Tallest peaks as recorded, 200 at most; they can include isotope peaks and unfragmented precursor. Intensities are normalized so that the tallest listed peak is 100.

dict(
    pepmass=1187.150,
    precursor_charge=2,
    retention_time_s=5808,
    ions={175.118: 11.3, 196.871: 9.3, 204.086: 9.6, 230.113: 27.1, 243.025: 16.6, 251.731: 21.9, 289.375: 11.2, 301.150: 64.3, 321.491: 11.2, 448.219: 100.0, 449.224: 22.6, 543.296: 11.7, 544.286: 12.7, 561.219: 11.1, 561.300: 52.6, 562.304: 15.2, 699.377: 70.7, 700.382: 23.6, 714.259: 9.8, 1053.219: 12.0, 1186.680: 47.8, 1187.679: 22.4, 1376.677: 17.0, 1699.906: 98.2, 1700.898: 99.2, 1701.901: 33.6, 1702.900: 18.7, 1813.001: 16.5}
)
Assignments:
175.118  y1
699.377  y7
1376.677  y13
1699.906  y16
1813.001  y17
230.113  b2
301.150  b3
448.219  b4
561.300  b5
543.296  b5-H2O
449.224  b4 iso1
562.304  b5 iso1
700.382  y7 iso1
1700.898  y16 iso1
1701.901  y16 iso2
1702.900  y16 iso3
Proposed peptide: (+57.02)-TAAFLLPILSQIYADGPGEALR
Estimated probability: 35%
Measured neutral mass: 2372.285 Da

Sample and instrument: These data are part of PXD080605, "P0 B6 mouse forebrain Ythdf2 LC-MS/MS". The sample was taken from Mus musculus. The study identifies proteins that interact with the m6A reader Ythdf2 in newborn (P0) mouse forebrain, and asks how m6A loss changes these interactions. Forebrain lysates from Mettl14 Nestin-Cre conditional knockout and wild-type mice were immunoprecipitated with an anti-Ythdf2 antibody or with control IgG, and the bound proteins were analysed by LC-MS/MS. The sample: strain: C57BL/6; material: forebrain; time: postnatal day 0; genotype: wild type; treatment: Ythdf2 antibody pull-down; extract: co-immunoprecipitation, in-gel digest. Protease for the digest: trypsin. MS/MS on Q Exactive Plus, fragmentation by HCD.